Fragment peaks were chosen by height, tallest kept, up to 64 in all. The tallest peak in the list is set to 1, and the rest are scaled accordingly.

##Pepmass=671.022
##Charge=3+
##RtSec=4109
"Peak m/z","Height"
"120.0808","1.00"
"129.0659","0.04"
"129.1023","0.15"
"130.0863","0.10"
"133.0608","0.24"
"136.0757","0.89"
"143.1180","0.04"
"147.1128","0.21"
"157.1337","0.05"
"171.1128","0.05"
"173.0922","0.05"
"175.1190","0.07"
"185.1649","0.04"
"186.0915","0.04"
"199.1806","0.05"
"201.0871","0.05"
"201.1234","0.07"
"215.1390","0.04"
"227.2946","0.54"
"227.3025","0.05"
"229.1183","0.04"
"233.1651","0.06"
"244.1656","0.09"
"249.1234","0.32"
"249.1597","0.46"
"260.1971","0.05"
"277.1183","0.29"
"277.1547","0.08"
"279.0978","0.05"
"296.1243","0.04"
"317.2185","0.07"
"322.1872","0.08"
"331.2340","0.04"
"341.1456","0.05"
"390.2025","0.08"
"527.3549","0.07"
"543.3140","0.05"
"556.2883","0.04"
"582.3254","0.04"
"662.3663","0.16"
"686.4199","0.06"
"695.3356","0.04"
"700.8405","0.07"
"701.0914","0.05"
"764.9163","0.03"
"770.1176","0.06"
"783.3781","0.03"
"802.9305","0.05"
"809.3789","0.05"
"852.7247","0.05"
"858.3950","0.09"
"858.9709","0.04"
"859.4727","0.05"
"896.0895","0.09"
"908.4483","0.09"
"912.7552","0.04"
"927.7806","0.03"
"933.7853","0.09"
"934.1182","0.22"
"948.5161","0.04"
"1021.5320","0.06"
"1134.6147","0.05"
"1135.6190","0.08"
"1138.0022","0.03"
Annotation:
133.0608,y1 +N
296.1243,y2 +Y
201.1234,b2 +SI
695.3356,b6
809.3789,b7 +N
908.4483,b8 +V
1021.5320,b9 +L
1134.6147,b10 +L
279.0978,y2-NH3
341.1456,internal PEN
136.0757,Imm-Y
Best match: SIHDIENVLLKPENLYN
Posterior probability: 0.99
Molecular formula: C90H143N23O29; Monoisotopic mass: 2010.0422 Da; Share of listed intensity explained: 22%; Bond coverage: 8 of 16; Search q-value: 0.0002; Taxon: Homo sapiens; Observed mass: 2010.044 Da

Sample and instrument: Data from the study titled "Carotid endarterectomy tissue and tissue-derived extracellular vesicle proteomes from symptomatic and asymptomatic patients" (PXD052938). Source organism: Homo sapiens. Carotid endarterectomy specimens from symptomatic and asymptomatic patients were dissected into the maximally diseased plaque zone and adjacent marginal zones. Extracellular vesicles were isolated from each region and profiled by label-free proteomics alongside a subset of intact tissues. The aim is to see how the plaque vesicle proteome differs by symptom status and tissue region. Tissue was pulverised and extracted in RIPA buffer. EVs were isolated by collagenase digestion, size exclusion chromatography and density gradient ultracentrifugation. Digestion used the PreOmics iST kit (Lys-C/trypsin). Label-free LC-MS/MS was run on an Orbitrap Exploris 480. Proteolytic enzyme: trypsin. Precursors were fragmented using HCD; instrument: Orbitrap Exploris 480.